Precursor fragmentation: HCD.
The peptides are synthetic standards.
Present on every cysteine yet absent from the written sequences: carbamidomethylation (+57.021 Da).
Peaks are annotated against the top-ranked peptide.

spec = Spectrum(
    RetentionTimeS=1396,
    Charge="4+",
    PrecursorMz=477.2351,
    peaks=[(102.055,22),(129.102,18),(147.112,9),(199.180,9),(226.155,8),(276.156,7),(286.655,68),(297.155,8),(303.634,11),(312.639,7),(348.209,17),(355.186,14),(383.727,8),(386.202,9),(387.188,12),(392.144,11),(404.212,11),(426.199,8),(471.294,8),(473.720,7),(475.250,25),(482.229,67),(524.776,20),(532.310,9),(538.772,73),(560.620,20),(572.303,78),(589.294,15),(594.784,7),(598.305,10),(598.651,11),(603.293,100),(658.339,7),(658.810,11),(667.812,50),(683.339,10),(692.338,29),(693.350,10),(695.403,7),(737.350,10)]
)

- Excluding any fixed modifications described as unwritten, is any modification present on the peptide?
  No modifications to list.

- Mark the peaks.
  y1 +K 147.112
y2 +E 276.156
y3 +Q 404.212
y4 +A 475.250
y5 +P 572.303
y5^2+ 286.655
b2 +KP 226.155
b8^2+ 482.229
b9^2+ +L 538.772
b10^2+ +E 603.293
b11^2+ +E 667.812
y1-18 129.102
y3-18 386.202
y3-17 387.188
y6-18 683.339
b8-17^2+ 473.720
b10-17^2+ 594.784
b11-18^2+ 658.810
internal PAQ 297.155
internal EPAQ 426.199
E immonium 102.055

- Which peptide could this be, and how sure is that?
  KPEDQHLDLEEPAQEK, probability 99%